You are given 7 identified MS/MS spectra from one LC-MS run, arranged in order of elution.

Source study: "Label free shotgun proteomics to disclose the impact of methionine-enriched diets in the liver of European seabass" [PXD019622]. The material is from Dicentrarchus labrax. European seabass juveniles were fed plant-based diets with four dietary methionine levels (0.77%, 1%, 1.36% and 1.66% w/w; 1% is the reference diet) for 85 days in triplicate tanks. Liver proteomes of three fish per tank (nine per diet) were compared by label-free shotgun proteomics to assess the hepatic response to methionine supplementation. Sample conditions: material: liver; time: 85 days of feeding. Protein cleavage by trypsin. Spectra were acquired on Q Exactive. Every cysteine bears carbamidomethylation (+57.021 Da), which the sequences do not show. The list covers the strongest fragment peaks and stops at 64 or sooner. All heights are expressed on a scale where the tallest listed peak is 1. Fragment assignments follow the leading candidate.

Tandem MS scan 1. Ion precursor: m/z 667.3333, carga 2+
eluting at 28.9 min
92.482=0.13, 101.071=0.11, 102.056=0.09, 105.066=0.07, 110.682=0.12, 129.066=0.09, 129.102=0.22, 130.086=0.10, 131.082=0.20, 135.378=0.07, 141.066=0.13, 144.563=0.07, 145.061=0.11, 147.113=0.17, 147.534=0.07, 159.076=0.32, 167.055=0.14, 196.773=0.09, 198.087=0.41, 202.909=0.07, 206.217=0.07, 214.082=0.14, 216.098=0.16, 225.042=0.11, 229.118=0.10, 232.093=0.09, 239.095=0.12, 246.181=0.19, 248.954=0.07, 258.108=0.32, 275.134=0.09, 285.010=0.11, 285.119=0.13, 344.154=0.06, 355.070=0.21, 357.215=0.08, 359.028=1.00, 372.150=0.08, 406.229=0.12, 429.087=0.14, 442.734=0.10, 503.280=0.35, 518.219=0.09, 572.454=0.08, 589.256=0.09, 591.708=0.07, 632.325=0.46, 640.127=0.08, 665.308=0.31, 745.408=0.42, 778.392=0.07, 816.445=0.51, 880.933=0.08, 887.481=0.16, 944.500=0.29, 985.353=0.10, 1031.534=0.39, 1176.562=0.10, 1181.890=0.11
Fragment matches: 147.113 is y1 +K | 246.181 is y2 +V | 503.280 is y5 +GAE | 632.325 is y6 +E | 745.408 is y7 +L | 816.445 is y8 +A | 887.481 is y9 +A | 944.500 is y10 +G | 1031.534 is y11 +S | 159.076 is b2 +AS | 216.098 is b3 +G | 518.219 is b7 | 589.256 is b8 +A | 129.102 is y1-H2O | 130.086 is y1-NH3 | 357.215 is y3-H2O | 141.066 is b2-H2O | 198.087 is b3-H2O | 285.119 is b4-H2O | 372.150 is b5-H2O | 131.082 is a2 | 101.071 is int(GA-CO) | 129.066 is int(GA) | 145.061 is int(SG) | 214.082 is int(SGS-H2O) | 229.118 is int(EV) | 232.093 is int(SGS) | 258.108 is int(EGA) | 102.056 is Imm-E
Candidate peptides:
#1 ASGSSGAALEGAEVK, probability 99%
Elemental formula: C54H92N16O23
Error: -0.1 ppm
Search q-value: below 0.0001

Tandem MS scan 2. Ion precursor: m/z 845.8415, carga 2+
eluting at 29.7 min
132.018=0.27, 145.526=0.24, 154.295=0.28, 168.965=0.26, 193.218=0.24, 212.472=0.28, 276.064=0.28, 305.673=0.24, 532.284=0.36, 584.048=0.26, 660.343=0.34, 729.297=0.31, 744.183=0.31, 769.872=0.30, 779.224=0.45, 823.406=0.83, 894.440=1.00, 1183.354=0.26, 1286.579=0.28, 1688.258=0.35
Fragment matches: 532.284 is y4 | 660.343 is y5 +Q | 823.406 is y6 +Y | 894.440 is y7 +A | 1286.579 is y10 +DNY | 779.224 is b6-H2O | 276.064 is int(DC)
Candidate peptides:
#1 EDCDNYAYQTQQR, probability 90%
Elemental formula: C68H99N21O28S
Error: -0.3 ppm
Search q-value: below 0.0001
Protein match: Acetyl-CoA acyltransferase 2 (acaa2, A0A8C4E4N7)

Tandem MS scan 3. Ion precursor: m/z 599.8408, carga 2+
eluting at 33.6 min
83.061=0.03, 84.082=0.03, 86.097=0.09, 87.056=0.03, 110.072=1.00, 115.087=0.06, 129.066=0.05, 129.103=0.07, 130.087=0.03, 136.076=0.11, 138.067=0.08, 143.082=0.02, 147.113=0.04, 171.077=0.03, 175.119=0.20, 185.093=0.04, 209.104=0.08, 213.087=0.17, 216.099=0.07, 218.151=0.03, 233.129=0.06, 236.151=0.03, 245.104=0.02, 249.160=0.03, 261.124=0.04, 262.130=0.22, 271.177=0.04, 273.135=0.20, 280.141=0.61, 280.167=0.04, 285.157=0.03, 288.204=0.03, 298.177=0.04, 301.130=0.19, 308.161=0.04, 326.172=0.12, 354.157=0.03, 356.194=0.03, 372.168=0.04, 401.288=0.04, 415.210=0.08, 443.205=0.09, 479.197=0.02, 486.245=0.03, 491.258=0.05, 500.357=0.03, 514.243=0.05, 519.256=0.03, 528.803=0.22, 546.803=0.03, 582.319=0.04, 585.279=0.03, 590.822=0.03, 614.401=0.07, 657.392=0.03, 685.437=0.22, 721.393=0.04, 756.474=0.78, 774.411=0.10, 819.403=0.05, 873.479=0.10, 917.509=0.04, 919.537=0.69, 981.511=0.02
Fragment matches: 175.119 is y1 +R | 288.204 is y2 +I | 401.288 is y3 +I | 500.357 is y4 +V | 614.401 is y5 +N | 685.437 is y6 +A | 756.474 is y7 +A | 919.537 is y8 +Y | 528.803 is y9 2+ +H | 143.082 is b2 +AA | 280.141 is b3 +H | 443.205 is b4 +Y | 514.243 is b5 +A | 585.279 is b6 +A | 271.177 is y2-NH3 | 262.130 is b3-H2O | 115.087 is a2 | 415.210 is a4 | 486.245 is a5 | 209.104 is int(AH) | 273.135 is int(HY-CO) | 285.157 is int(ANV) | 301.130 is int(HY) | 356.194 is int(AANV) | 372.168 is int(AHY) | 86.097 is Imm-L/I | 87.056 is Imm-N | 110.072 is Imm-H | 136.076 is Imm-Y
Candidate peptides:
#1 AAHYAANVIIR, probability 99%
Elemental formula: C54H87N17O14
Error: +4.3 ppm
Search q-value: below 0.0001

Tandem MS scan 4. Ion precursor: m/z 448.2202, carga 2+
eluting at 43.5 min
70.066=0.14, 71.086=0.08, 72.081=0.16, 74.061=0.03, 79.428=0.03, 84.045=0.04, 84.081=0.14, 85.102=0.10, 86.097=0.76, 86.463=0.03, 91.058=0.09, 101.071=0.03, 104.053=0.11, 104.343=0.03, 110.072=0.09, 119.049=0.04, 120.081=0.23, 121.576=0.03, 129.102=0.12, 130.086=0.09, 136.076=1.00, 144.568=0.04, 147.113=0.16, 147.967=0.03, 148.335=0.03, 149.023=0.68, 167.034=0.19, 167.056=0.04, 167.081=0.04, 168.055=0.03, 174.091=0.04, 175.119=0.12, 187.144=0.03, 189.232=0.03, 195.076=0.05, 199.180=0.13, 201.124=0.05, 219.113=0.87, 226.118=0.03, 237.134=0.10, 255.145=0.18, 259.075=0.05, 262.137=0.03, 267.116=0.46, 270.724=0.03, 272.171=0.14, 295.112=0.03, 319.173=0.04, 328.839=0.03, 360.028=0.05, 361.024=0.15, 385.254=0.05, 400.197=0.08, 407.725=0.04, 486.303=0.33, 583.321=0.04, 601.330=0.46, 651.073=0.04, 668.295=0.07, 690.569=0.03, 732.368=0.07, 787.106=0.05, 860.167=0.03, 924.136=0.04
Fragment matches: 175.119 is y1 +R | 272.171 is y2 +P | 385.254 is y3 +L | 486.303 is y4 +T | 601.330 is y5 +D | 732.368 is y6 +M | 295.112 is b2 +YM | 255.145 is y2-NH3 | 583.321 is y5-H2O | 267.116 is a2 | 70.066 is Imm-P | 74.061 is Imm-T | 86.097 is Imm-L/I | 104.053 is Imm-M | 136.076 is Imm-Y
Candidate peptides:
#1 YMDTLPR, probability 99%
Elemental formula: C39H62N10O12S
Error: -1.2 ppm
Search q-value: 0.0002
Protein match: Zgc:85777 (zgc:85777, A0A8P4FYT5)

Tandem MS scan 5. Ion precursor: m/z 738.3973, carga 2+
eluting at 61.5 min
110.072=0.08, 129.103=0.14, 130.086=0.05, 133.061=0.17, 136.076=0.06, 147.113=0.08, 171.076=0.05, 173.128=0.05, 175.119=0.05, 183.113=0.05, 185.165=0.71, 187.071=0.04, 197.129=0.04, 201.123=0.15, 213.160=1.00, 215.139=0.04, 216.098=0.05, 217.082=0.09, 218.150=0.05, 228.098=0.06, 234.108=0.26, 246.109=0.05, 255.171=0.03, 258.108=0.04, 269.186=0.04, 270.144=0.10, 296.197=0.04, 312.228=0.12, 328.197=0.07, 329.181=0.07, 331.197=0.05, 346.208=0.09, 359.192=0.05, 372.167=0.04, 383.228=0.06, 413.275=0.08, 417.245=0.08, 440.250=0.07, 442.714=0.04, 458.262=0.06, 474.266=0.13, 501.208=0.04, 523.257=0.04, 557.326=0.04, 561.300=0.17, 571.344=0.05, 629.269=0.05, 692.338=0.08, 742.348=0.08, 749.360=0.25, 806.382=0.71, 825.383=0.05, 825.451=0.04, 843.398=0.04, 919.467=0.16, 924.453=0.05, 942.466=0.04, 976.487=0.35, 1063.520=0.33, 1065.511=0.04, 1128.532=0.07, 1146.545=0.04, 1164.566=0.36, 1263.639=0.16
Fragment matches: 147.113 is y1 +K | 218.150 is y2 +A | 346.208 is y3 +Q | 417.245 is y4 +A | 474.266 is y5 +G | 561.300 is y6 +S | 692.338 is y7 +M | 749.360 is y8 +G | 806.382 is y9 +G | 919.467 is y10 +L | 976.487 is y11 +G | 1063.520 is y12 +S | 1164.566 is y13 +T | 1263.639 is y14 +V | 213.160 is b2 +VL | 312.228 is b3 +V | 413.275 is b4 +T | 557.326 is b6 +SG | 129.103 is y1-H2O | 130.086 is y1-NH3 | 201.123 is y2-NH3 | 328.197 is y3-H2O | 329.181 is y3-NH3 | 523.257 is y12-H2O 2+ | 185.165 is a2 | 216.098 is int(SGA) | 228.098 is int(TSG-H2O) | 246.109 is int(TSG) | 359.192 is int(TSGL)
Candidate peptides:
#1 VLVTSGLGGMSGAQAK, probability 99%
Elemental formula: C62H110N18O21S
Error: -0.9 ppm
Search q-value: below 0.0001

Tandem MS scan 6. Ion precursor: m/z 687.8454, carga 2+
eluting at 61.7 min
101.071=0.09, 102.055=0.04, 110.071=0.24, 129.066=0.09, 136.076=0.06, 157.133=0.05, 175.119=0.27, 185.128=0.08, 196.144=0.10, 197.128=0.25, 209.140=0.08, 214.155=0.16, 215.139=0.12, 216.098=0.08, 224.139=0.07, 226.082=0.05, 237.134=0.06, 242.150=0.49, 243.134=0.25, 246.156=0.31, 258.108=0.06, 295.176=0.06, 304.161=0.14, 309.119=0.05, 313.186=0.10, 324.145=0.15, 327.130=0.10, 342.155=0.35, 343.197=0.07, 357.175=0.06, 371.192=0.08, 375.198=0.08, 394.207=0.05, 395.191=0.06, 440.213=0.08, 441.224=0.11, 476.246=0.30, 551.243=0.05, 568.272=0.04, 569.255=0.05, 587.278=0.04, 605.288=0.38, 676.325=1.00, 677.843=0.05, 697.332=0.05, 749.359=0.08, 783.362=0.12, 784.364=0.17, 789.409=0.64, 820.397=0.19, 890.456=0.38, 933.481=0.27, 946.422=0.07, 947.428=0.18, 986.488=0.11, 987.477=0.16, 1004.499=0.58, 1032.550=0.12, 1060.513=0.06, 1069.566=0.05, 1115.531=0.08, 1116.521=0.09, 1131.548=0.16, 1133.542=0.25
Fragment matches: 175.119 is y1 +R | 246.156 is y2 +A | 375.198 is y3 +E | 476.246 is y4 +T | 605.288 is y5 +E | 676.325 is y6 +A | 789.409 is y7 +L | 890.456 is y8 +T | 1004.499 is y9 +N | 1133.542 is y10 +E | 129.066 is b2 +GA | 242.150 is b3 +L | 371.192 is b4 +E | 587.278 is y5-H2O | 986.488 is y9-H2O | 987.477 is y9-NH3 | 1115.531 is y10-H2O | 1116.521 is y10-NH3 | 224.139 is b3-H2O | 568.272 is b6-H2O | 569.255 is b6-NH3 | 101.071 is a2 | 214.155 is a3 | 343.197 is a4 | 157.133 is int(AL-CO) | 185.128 is int(AL) | 197.128 is int(TL-H2O) | 215.139 is int(TL) | 216.098 is int(NT) | 243.134 is int(LE) | 357.175 is int(LEN) | 102.055 is Imm-E
Candidate peptides:
#1 GALENTLAETEAR, probability 99%
Elemental formula: C56H95N17O23
Error: -1.8 ppm
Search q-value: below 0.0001
Protein match: Keratin 93 (krt94, A0A8C4ILG3)

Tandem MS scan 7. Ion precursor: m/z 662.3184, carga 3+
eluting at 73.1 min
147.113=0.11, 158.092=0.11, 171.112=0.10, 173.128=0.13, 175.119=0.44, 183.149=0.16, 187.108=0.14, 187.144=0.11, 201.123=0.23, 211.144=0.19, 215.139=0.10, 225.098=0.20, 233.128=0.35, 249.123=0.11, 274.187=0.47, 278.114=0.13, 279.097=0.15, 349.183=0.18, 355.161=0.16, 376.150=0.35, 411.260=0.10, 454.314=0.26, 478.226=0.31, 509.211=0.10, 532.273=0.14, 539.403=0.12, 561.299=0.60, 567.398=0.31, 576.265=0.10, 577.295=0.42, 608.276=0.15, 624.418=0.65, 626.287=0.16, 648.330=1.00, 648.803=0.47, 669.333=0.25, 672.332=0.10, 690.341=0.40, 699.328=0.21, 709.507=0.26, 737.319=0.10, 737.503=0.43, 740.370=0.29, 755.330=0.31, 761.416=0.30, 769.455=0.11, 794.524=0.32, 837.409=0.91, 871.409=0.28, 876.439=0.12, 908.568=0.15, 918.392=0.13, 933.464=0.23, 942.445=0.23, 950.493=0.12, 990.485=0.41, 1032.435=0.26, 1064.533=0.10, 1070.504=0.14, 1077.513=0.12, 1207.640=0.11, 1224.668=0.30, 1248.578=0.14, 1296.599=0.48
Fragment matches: 175.119 is y1 +R | 274.187 is y2 +V | 532.273 is y4 +EE | 669.333 is y5 +H | 740.370 is y6 +A | 871.409 is y7 +M | 942.445 is y8 +A | 1070.504 is y9 +Q | 1296.599 is y11 +PE | 648.803 is y11 2+ | 699.328 is y12 2+ +T | 211.144 is b2 +LP | 158.092 is y1-NH3 | 183.149 is a2 | 355.161 is int(PEQ) | 376.150 is int(PYD) | 576.265 is int(PYDVT)
Candidate peptides:
#1 LPYDVTPEQAMAHEEVR, probability 99%
Elemental formula: C86H133N23O29S
Error: -1.3 ppm
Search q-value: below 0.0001
Protein match: IQ motif containing GTPase activating protein 1 (iqgap1, A0A8C4HVJ3)
Likely also present: RVVVIGIGNSGGDIAVESSR (3+), giving 349.183 is y3 | 454.314 is b4 | 478.226 is y4 | 567.398 is b5 | 577.295 is y5 | 624.418 is b6 | 648.330 is y6 | 737.503 is b7 | 761.416 is y7 | 794.524 is b8 | 876.439 is y8 | 908.568 is b9 | 933.464 is y9 | 990.485 is y10 | 1077.513 is y11 | 1224.668 is b13 | 1248.578 is y13